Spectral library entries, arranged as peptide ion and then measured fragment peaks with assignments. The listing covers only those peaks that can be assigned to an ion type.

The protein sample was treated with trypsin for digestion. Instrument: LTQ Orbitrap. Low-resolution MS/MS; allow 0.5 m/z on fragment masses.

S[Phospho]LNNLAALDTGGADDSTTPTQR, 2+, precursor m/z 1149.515
MZ=501.40 | height=43 | assignment=y4
MZ=595.29 | height=35 | assignment=b6-H3PO4
MZ=602.42 | height=17 | assignment=y5
MZ=666.29 | height=11 | assignment=b7-H3PO4
MZ=779.35 | height=46 | assignment=b8-H3PO4
MZ=790.40 | height=11 | assignment=y7
MZ=860.37 | height=8 | assignment=b8-NH3
MZ=877.63 | height=8 | assignment=b8
MZ=894.38 | height=6 | assignment=b9-H3PO4
MZ=905.44 | height=17 | assignment=y8
MZ=952.45 | height=6 | assignment=y19²⁺
MZ=975.61 | height=6 | assignment=b9-NH3
MZ=992.35 | height=6 | assignment=b9
MZ=1009.38 | height=6 | assignment=y20²⁺
MZ=1020.70 | height=9 | assignment=y9
MZ=1075.66 | height=6 | assignment=b10-H2O
MZ=1091.60 | height=7 | assignment=y10
MZ=1130.46 | height=6 | assignment=y11-H2O
MZ=1132.55 | height=11 | assignment=b11-H2O
MZ=1205.46 | height=11 | assignment=y12
MZ=1206.58 | height=9 | assignment=y12 iso1
MZ=1306.64 | height=32 | assignment=y13
MZ=1307.59 | height=10 | assignment=y13 iso1
MZ=1421.71 | height=100 | assignment=y14
MZ=1422.75 | height=33 | assignment=y14 iso1
MZ=1534.89 | height=33 | assignment=y15
MZ=1535.87 | height=23 | assignment=y15 iso1
MZ=1595.77 | height=6 | assignment=b16
MZ=1605.94 | height=40 | assignment=y16
MZ=1606.82 | height=23 | assignment=y16 iso1
MZ=1676.82 | height=21 | assignment=y17
MZ=1677.72 | height=14 | assignment=y17 iso1
MZ=1790.09 | height=9 | assignment=y18
MZ=1797.80 | height=12 | assignment=b18
Match confidence: almost certain, 99%

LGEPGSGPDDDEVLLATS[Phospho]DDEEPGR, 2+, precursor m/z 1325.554
MZ=440.37 | height=13 | assignment=y4-H2O
MZ=587.43 | height=9 | assignment=y5
MZ=702.46 | height=17 | assignment=y6
MZ=817.27 | height=7 | assignment=y7
MZ=925.48 | height=20 | assignment=b10
MZ=969.43 | height=61 | assignment=y17-H2O²⁺
MZ=984.21 | height=20 | assignment=y8
MZ=987.45 | height=18 | assignment=y9-H3PO4
MZ=1022.49 | height=12 | assignment=b11-H2O
MZ=1040.44 | height=40 | assignment=b11
MZ=1041.33 | height=12 | assignment=b11 iso1
MZ=1058.60 | height=10 | assignment=y10-H3PO4
MZ=1118.72 | height=8 | assignment=y21-H2O²⁺
MZ=1127.41 | height=47 | assignment=y21²⁺ or y22-H3PO4²⁺
MZ=1156.34 | height=55 | assignment=y10
MZ=1167.18 | height=21 | assignment=y22-H2O²⁺
MZ=1169.41 | height=8 | assignment=b12
MZ=1171.41 | height=15 | assignment=y11-H3PO4
MZ=1176.17 | height=100 | assignment=y22²⁺
MZ=1250.52 | height=63 | assignment=b13-H2O
MZ=1381.65 | height=43 | assignment=b14
MZ=1382.66 | height=43 | assignment=y12
MZ=1494.68 | height=88 | assignment=b15
MZ=1495.62 | height=27 | assignment=b15 iso1
MZ=1512.95 | height=8 | assignment=y14-H3PO4
MZ=1565.78 | height=63 | assignment=b16
MZ=1566.70 | height=31 | assignment=b16 iso1
MZ=1592.80 | height=9 | assignment=y14-H2O
MZ=1649.96 | height=7 | assignment=b17-NH3
MZ=1666.94 | height=19 | assignment=b17
MZ=1725.98 | height=26 | assignment=y15
MZ=1726.84 | height=11 | assignment=y15 iso1
MZ=1742.66 | height=9 | assignment=y16-H3PO4
MZ=1841.03 | height=20 | assignment=y16
MZ=1948.99 | height=8 | assignment=b19
Match confidence: highly likely, 95%

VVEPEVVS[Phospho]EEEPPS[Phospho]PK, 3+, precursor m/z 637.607
MZ=199.22 | height=5 | assignment=b2
MZ=303.26 | height=27 | assignment=y5²⁺
MZ=313.28 | height=7 | assignment=y3-H3PO4
MZ=328.26 | height=8 | assignment=b3
MZ=496.77 | height=5 | assignment=y8²⁺
MZ=507.43 | height=14 | assignment=y5-H3PO4
MZ=531.33 | height=3 | assignment=y9-H3PO4²⁺
MZ=605.21 | height=3 | assignment=y5
MZ=620.75 | height=7 | assignment=y10-H2O²⁺
MZ=629.71 | height=9 | assignment=y10²⁺
MZ=653.30 | height=39 | assignment=b6
MZ=654.05 | height=38 | assignment=b11²⁺
MZ=694.90 | height=4 | assignment=y12-H3PO4²⁺
MZ=734.27 | height=27 | assignment=y6
MZ=743.96 | height=9 | assignment=y12²⁺
MZ=752.42 | height=39 | assignment=b7
MZ=792.39 | height=24 | assignment=y13²⁺
MZ=807.98 | height=100 | assignment=y14-H3PO4²⁺
MZ=845.37 | height=3 | assignment=y7-H2O
MZ=856.97 | height=4 | assignment=y14²⁺
MZ=863.44 | height=4 | assignment=y7
MZ=1177.47 | height=13 | assignment=b10
MZ=1306.59 | height=28 | assignment=b11
Match confidence: almost certain, 99%

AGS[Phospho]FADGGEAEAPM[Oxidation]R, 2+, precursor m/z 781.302
MZ=416.31 | height=24 | assignment=b5-H3PO4
MZ=419.25 | height=72 | assignment=y3
MZ=420.33 | height=10 | assignment=y3 iso1
MZ=490.38 | height=100 | assignment=y4
MZ=491.42 | height=14 | assignment=y4 iso1
MZ=531.34 | height=33 | assignment=b6-H3PO4
MZ=619.39 | height=18 | assignment=y5
MZ=629.27 | height=14 | assignment=b6
MZ=690.37 | height=72 | assignment=y6
MZ=717.44 | height=30 | assignment=y13²⁺
MZ=772.37 | height=33 | assignment=p-H2O²⁺
MZ=819.39 | height=34 | assignment=y7
MZ=845.47 | height=24 | assignment=b10-H3PO4
MZ=872.31 | height=13 | assignment=b9
MZ=876.49 | height=12 | assignment=y8
MZ=933.42 | height=87 | assignment=y9
MZ=934.39 | height=31 | assignment=y9 iso1
MZ=974.36 | height=84 | assignment=b11-H3PO4
MZ=1045.53 | height=95 | assignment=b12-H3PO4
MZ=1046.39 | height=18 | assignment=b12-H3PO4 iso1
MZ=1048.58 | height=60 | assignment=y10
MZ=1072.52 | height=21 | assignment=b11
MZ=1119.50 | height=30 | assignment=y11
MZ=1143.48 | height=19 | assignment=b12
Match confidence: almost certain, 99%